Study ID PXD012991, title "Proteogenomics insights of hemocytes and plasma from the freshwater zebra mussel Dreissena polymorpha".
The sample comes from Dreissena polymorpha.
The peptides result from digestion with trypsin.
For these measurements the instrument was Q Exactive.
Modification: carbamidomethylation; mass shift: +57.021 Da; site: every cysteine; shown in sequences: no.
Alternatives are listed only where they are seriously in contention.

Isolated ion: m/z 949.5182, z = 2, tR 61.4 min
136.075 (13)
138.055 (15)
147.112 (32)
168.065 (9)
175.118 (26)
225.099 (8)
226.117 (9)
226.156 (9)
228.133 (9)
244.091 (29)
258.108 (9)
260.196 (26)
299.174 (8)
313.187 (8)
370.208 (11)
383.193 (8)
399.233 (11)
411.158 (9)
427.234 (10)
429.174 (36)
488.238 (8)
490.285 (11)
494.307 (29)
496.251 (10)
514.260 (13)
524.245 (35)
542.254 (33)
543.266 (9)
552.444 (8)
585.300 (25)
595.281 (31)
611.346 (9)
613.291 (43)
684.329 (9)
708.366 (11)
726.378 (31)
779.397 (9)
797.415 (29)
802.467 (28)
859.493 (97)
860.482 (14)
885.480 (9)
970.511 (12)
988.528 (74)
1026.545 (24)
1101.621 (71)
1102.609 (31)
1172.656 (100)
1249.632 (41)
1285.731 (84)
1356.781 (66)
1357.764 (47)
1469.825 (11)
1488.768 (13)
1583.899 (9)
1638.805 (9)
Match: DAGAGGLALAIEGPSKTEIK, probability 0.99
PTMs: none; Precursor error: +3.3 ppm; Share of listed intensity explained: 71%; Source protein: Uncharacterized protein (DPMN_118122, A0A9D4JN80); Protein positions: 3087-3106; Taxon: Dreissena polymorpha; Precursor neutral mass: 1897.022 Da; Residues the ladder does not order: D1-G3, P14-K16, T17-E18
Peak annotations: 147.112 [y1]; 260.196 [y2]; 490.285 [y4]; 802.467 [y7]; 859.493 [y8]; 988.528 [y9]; 1101.621 [y10]; 1172.656 [y11]; 1285.731 [y12]; 1356.781 [y13]; 1583.899 [y16]; 244.091 [b3]; 429.174 [b6]; 542.254 [b7]; 613.291 [b8]; 726.378 [b9]; 797.415 [b10]; 1638.805 [b18]; 970.511 [y9-H2O]; 411.158 [b6-H2O]; 524.245 [b7-H2O]; 595.281 [b8-H2O]; 708.366 [b9-H2O]; 779.397 [b10-H2O]; 514.260 [a7]; 585.300 [a8]; 228.133 [internal-GGL]; 313.187 [internal-PSK]; 370.208 [internal-GPSK]